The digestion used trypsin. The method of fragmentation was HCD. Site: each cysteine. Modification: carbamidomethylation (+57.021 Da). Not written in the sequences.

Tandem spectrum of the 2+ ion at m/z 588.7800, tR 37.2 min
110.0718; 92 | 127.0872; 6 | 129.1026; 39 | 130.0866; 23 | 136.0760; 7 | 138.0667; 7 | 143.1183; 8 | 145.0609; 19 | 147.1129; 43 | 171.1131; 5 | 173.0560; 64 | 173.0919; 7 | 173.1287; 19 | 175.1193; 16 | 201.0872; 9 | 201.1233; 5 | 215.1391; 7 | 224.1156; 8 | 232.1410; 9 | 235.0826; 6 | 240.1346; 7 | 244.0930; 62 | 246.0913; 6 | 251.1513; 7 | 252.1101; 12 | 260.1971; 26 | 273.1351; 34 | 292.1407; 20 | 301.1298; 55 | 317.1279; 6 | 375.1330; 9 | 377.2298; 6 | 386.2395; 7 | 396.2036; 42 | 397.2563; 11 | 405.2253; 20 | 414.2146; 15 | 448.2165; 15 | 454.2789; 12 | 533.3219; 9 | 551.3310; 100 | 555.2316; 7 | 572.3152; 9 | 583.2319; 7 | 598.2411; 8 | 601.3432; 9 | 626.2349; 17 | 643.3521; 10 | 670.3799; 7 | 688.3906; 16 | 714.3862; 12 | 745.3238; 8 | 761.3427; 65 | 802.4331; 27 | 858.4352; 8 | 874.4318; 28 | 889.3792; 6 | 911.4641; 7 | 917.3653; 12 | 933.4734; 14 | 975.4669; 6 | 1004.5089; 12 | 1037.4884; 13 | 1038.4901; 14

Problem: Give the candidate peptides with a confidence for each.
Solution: [Carbamyl]-EAMNHPGHLK
Confidence: good
Other candidates: none

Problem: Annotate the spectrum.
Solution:
  147.1129 y1
  260.1971 y2
  397.2563 y3
  454.2789 y4
  551.3310 y5
  688.3906 y6
  802.4331 y7
  933.4734 y8
  1004.5089 y9
  173.0560 b1
  244.0930 b2
  375.1330 b3
  626.2349 b5
  917.3653 b8
  129.1026 y1-H2O
  130.0866 y1-NH3
  145.0609 a1
  598.2411 a5
  889.3792 a8
  224.1156 internal NH-CO
  246.0913 internal MN
  251.1513 internal HL
  252.1101 internal NH
  292.1407 internal HPG
  317.1279 internal AMN
  405.2253 internal PGHL
  110.0718 Imm-H

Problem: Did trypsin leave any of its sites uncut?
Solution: No site was missed.

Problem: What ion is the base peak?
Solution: The peak at m/z 551.3310 is y5: the last 5 residues (PGHLK), charge 1+.

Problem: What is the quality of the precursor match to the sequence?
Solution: Error in ppm: -4.4 (calculated m/z 588.7826).

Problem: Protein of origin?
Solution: Dihydrofolate reductase (DHFR, P00374), residues 124 to 133.